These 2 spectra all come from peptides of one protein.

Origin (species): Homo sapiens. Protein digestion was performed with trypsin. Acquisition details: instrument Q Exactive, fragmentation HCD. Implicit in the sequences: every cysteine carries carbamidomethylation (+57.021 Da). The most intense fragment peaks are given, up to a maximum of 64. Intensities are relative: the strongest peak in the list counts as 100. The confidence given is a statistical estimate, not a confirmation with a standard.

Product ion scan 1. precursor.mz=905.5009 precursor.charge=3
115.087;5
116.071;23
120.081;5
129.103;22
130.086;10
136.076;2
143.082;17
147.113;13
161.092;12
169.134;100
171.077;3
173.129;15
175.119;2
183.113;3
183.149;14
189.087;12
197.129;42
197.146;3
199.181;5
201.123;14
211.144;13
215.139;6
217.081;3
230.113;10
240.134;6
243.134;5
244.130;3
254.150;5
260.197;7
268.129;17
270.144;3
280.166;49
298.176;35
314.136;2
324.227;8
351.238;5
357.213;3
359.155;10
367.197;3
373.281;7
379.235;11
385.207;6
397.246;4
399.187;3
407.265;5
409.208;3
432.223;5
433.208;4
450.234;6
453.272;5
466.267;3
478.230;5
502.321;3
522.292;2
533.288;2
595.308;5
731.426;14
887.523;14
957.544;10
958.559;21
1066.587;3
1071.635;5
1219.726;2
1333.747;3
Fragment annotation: y1 147.113, y2 260.197, y3 373.281, y4 502.321, y6 731.426, y8 887.523, y9 958.559, y10 1071.635, y12 1333.747, y17²⁺ 957.544, b2 189.087, b4 385.207, y1-H2O 129.103, y1-NH3 130.086, y6-H2O²⁺ 357.213, b2-H2O 171.077, b3-H2O 268.129, b4-H2O 367.197, a2 161.092, int. TPV-H2O 280.166, int. TPV 298.176, int. SEP 314.136, int. PLL 324.227, int. TQE 359.155, int. PVTV 397.246, int. EPLL 453.272, Imm-F 120.081
Proposed peptides: {"STPVTVSEPLLEKDFLAGVTQELIK": 0.99}

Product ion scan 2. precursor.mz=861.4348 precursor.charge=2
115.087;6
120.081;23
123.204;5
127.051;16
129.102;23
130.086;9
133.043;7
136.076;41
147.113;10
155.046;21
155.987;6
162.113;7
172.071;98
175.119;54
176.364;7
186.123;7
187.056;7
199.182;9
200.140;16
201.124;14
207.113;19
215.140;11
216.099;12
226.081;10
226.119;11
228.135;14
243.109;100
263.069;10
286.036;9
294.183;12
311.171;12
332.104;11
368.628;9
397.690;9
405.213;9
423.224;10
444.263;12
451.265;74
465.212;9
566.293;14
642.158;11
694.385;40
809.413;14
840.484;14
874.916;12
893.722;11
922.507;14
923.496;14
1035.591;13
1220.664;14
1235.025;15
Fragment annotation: y1 175.119, y3 451.265, y4 566.293, y5 694.385, y6 809.413, y7 922.507, y8 1035.591, b2 172.071, b3 243.109, b2-NH3 155.046, b3-NH3 226.081, int. GNC 332.104, Imm-C(cam) 133.043, Imm-Y 136.076
Proposed peptides: {"GNALGNCILDKDYLR": 0.99}

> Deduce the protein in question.
DNA repair protein RAD52 homolog (RAD52, P43351).

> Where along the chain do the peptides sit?
GNALGNCILDKDYLR (159-173), STPVTVSEPLLEKDFLAGVTQELIK (299-323).

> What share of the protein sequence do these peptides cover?
Of the 418 residues in the protein, the peptides cover 40, or 10%.